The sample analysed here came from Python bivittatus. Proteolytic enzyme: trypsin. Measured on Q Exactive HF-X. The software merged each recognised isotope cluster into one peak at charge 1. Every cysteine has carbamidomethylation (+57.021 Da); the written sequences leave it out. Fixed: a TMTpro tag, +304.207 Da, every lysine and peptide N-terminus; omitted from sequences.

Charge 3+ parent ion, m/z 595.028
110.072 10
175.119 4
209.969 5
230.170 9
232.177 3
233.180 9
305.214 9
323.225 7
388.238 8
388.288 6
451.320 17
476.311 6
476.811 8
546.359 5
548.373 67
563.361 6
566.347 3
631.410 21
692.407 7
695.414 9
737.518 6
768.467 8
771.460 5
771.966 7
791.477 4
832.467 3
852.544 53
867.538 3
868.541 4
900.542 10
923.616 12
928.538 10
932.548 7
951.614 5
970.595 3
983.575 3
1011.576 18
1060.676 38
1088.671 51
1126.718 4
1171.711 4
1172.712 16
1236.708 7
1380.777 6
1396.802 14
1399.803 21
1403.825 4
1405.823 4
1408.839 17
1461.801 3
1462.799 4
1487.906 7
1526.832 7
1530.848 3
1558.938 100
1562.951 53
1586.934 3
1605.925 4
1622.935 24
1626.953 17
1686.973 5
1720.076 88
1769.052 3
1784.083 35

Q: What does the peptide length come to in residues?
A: A total of 7 residues.

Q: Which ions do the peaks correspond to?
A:
* 451.320 = y1
* 548.373 = y2
* 695.414 = y3
* 832.467 = y4
* 737.518 = b1
* 852.544 = b2
* 951.614 = b3
* 476.311 = b3++
* 1088.671 = b4
* 631.410 = y3-CH4SO
* 768.467 = y4-CH4SO
* 867.538 = y5-CH4SO
* 1171.711 = b5-CH4SO
* 923.616 = a3
* 1060.676 = a4
* 110.072 = imm H
* 305.214 = cleaved tag

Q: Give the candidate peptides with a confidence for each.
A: KDVHM[Oxidation]PK [confident]

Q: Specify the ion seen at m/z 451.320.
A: m/z 451.320 = y1; the last residue (K), charge 1+.

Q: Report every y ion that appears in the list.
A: y1, y2, y3 and y4.